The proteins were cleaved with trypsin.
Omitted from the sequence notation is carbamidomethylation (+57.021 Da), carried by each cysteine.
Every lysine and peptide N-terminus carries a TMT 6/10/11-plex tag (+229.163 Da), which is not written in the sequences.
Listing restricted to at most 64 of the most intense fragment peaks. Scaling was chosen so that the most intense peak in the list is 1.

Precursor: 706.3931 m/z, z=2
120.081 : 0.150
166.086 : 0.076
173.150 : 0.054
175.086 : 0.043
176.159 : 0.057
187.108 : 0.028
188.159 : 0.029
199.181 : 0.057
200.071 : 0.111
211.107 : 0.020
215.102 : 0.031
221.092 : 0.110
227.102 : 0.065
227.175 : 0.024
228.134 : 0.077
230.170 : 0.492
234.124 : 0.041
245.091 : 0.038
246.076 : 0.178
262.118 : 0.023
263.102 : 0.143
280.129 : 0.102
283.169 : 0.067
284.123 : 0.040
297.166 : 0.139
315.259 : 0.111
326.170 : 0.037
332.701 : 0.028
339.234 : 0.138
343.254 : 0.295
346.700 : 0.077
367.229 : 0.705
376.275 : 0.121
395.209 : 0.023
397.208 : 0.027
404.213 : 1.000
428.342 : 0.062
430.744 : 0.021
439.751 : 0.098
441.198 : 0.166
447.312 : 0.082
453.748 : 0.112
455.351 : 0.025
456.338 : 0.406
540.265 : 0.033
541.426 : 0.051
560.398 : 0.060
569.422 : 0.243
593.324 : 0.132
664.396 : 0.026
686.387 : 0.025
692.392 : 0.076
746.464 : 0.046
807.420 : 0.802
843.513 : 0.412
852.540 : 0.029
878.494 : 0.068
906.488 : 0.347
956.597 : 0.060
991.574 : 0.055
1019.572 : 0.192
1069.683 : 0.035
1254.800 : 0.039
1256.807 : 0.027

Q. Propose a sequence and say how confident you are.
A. HPEVDVLINF - firm

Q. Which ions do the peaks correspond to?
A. 120.081: immonium F, 166.086: y1, 187.108: VD-28 internal, 199.181: LI-28 internal, 215.102: VD internal, 227.102: PE internal, 227.175: LI internal, 228.134: IN internal, 230.170: whole tag, 262.118: y2-18, 263.102: y2-17, 280.129: y2, 326.170: PEV internal, 339.234: a1, 367.229: b1, 395.209: b5-18^2+, 404.213: b5^2+, 441.198: PEVD internal, 453.748: b6^2+, 540.265: PEVDV internal, 593.324: b3, 664.396: a4, 692.392: b4, 807.420: b5, 878.494: a6, 906.488: b6, 991.574: a7, 1019.572: b7